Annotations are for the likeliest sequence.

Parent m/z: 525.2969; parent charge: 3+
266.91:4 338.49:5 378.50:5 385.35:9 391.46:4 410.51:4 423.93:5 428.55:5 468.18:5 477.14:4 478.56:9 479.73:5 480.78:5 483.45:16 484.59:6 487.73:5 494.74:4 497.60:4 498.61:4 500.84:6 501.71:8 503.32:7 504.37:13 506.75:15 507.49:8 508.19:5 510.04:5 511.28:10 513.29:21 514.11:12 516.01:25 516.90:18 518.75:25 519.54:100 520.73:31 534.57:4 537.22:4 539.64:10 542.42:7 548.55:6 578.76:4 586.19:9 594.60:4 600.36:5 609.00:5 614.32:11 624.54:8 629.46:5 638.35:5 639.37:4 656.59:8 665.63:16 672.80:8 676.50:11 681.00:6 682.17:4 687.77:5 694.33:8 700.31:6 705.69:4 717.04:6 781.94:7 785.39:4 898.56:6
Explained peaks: 385.35 = y_3, 676.50 = y_6, 423.93 = y_8²⁺, 609.00 = y_12²⁺, 665.63 = y_13²⁺, 542.42 = b_5, 785.39 = b_8, 898.56 = b_9, 478.56 = b_10²⁺, 519.54 = precursor-H2O³⁺
Proposed sequence: IMLAIADGLGSFPIR
Est. probability: 95%
Not ruled out: none found
Mods: none; Monoisotopic mass: 1572.8698 Da; Error: -0.6 ppm; Bond coverage: 8 of 14; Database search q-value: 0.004; Neutral mass: 1572.869 Da; Order not fixed by the main ion series: I1-M2, A4-I5, A6-D7, S11-F12, P13-R15

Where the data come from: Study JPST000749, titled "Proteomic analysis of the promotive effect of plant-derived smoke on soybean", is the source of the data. Sample conditions: organism: Glycine max (soybean). Proteolytic enzyme: trypsin. Source instrument: LTQ Orbitrap. MS2 resolution: low (0.5 m/z tolerance).